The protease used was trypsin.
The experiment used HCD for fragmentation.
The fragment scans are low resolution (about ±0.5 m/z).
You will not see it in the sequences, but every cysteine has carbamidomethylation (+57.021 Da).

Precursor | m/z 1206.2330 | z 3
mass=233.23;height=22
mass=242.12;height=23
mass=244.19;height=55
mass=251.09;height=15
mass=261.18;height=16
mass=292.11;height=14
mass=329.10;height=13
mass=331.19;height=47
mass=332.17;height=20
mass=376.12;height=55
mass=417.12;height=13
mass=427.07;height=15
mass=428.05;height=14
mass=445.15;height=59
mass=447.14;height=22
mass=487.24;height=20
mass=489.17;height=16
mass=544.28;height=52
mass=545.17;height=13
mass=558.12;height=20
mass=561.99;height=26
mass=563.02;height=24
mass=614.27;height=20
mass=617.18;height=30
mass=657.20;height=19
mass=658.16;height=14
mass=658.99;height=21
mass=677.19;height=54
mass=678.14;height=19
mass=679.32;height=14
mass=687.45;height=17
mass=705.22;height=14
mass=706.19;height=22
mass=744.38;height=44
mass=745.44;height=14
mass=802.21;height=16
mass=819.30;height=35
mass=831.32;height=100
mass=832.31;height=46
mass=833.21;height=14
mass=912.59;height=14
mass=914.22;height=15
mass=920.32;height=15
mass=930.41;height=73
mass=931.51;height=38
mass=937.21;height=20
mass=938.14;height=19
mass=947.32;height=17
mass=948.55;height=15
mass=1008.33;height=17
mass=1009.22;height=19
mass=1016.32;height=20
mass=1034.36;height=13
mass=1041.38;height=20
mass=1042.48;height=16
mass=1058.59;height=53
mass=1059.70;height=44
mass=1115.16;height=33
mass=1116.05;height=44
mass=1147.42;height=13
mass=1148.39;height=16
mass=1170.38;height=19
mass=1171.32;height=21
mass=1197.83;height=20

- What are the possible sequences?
  NTDPDYLQSLLQPYDADDMEAYQVSSLVNSPK (confident)

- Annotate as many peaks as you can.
  y(2) +PK: 244.19
y(3) +S: 331.19
y(4) +N: 445.15
y(5) +V: 544.28
y(6) +L: 657.20
y(7) +S: 744.38
y(8) +S: 831.32
y(9) +V: 930.41
y(10) +Q: 1058.59
y(20)(2+): 1115.16
b(6): 706.19
b(7) +L: 819.30
b(8) +Q: 947.32
b(9) +S: 1034.36
b(10) +L: 1147.42
b(9)-18: 1016.32
y(5) M+1: 545.17
y(7) M+1: 745.44
y(8) M+1: 832.31
y(9) M+1: 931.51
y(10) M+1: 1059.70

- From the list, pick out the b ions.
  b6, b7, b8, b9 and b10.

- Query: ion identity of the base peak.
  That's y(8) at m/z 831.32, in other words the last 8 residues (SSLVNSPK), charge 1+.

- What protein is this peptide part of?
  Abasic site processing protein YoqW (yoqW, O31916), residues 183 to 214.

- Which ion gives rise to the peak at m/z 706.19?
  That peak, m/z 706.19, is b(6): the first 6 residues (NTDPDY), charge 1+.